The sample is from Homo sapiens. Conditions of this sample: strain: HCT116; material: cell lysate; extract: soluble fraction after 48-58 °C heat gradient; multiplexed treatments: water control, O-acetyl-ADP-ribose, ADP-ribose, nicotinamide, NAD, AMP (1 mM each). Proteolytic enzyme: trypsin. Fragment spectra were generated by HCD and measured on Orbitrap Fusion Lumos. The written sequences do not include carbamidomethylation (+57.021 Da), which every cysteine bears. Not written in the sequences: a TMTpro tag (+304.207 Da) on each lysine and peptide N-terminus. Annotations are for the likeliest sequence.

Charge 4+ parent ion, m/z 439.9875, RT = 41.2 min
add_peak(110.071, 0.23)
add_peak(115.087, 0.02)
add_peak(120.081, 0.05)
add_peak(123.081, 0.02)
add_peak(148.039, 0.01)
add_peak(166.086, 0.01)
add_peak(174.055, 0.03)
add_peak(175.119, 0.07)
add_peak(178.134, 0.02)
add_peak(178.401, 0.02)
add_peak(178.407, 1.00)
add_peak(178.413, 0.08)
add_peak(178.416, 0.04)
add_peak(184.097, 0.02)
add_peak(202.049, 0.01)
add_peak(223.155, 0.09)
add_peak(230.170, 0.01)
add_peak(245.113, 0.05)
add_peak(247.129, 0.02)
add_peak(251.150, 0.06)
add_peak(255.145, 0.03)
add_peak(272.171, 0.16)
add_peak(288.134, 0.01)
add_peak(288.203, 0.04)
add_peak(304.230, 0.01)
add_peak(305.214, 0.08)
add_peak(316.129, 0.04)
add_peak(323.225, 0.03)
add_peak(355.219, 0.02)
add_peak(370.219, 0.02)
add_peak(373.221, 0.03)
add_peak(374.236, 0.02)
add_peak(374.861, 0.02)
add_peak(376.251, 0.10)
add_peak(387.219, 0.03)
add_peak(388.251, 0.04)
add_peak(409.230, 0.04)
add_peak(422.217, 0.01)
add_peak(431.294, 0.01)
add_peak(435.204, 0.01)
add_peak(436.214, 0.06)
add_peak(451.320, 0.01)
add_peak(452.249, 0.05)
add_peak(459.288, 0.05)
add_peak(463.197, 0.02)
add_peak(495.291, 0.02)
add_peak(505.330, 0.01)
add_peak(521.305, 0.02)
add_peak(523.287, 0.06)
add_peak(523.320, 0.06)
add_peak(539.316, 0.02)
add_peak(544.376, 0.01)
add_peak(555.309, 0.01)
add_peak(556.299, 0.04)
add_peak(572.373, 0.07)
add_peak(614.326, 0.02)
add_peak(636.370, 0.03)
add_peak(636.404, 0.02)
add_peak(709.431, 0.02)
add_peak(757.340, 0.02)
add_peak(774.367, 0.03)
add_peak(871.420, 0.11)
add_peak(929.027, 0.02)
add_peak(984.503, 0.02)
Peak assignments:
* 175.119 = y1 +R
* 272.171 = y2 +P
* 409.230 = y3 +H
* 556.299 = y4 +F
* 774.367 = y5 +W(+31.99)
* 871.420 = y6 +P
* 436.214 = y6^2+
* 984.503 = y7 +L
* 452.249 = b1 +M(+15.99)
* 523.287 = b2 +A
* 636.370 = b3 +L
* 387.219 = b4^2+ +H
* 255.145 = y2-NH3
* 757.340 = y5-NH3
* 459.288 = b2-CH4SO
* 572.373 = b3-CH4SO
* 709.431 = b4-CH4SO
* 495.291 = a2
* 463.197 = internal PW(+31.99)F
* 110.071 = imm H
* 120.081 = imm F
* 305.214 = cleaved tag
Call: M(+15.99)ALHLPW(+31.99)FHPR (0.90)
Monoisotopic mass: 1755.9204 Da
Protein: CUB domain-containing protein 1 (CDCP1, Q9H5V8)
Residues: 194-204
Species: Homo sapiens
Order taken from the database: none